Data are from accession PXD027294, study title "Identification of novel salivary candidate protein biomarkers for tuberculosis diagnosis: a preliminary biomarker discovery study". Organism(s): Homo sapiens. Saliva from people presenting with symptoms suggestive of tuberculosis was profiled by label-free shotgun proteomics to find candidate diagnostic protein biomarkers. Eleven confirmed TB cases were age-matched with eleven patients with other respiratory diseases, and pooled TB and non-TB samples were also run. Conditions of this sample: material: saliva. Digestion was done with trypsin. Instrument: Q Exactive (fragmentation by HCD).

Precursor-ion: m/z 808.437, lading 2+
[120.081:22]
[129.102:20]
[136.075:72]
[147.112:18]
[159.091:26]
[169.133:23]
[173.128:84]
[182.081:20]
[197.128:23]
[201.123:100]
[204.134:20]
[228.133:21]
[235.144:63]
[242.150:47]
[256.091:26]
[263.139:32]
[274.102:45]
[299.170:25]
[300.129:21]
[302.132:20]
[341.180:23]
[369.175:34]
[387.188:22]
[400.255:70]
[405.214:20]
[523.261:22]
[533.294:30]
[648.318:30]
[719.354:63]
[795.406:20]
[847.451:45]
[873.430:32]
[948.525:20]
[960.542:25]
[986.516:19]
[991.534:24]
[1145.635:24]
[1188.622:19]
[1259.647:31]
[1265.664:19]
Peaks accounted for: nothing assigned
Candidate peptides: not identified
Neutral mass: 1614.859 Da